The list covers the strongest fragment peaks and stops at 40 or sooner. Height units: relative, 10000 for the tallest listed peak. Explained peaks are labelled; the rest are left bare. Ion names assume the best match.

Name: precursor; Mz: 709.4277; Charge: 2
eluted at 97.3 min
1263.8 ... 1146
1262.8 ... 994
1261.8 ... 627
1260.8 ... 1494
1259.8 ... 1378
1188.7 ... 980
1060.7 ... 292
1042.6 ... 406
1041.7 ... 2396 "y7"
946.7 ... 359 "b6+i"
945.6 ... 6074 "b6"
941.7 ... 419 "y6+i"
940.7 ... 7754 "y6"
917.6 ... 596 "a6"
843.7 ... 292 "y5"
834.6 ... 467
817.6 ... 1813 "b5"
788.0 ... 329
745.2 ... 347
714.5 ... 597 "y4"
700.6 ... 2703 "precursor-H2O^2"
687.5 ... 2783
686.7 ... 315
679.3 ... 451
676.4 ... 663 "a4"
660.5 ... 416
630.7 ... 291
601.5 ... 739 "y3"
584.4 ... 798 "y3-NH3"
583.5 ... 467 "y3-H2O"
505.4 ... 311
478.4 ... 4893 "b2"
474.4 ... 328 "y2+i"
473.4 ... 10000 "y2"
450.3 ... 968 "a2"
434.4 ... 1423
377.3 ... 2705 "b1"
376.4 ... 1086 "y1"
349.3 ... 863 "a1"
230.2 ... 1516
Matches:
  [+229.1629]-FTPELQPK[+229.1629], very high, 99%
Mods: a TMT 6/10/11-plex tag on the N-terminus and a TMT 6/10/11-plex tag on K8 | Elemental formula: C61[13C]8H110N12[15N]2O17 | Monoisotopic mass: 1416.8382 Da | Error: +1.8 ppm | Matched intensity: 74% | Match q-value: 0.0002 | Protein's organism: Homo sapiens | Order taken from the database: none

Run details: The sample under study is from Homo sapiens. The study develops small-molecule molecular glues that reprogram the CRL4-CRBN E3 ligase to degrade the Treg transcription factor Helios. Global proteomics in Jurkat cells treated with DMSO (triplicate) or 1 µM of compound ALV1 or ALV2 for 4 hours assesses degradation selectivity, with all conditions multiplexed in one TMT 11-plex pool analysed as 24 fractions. Experimental condition: run type: fraction series; strain: Jurkat; material: cells; health: T-cell acute lymphoblastic leukemia cell line; time: 4 hours; tmt channels: vehicle (DMSO) x3, ALV1 1 µM, ALV2 1 µM; fraction: 21. enzyme=trypsin. MS instrument: Orbitrap Fusion Lumos | fragmentation: CID. Expect fragment mass errors of up to 0.5 m/z.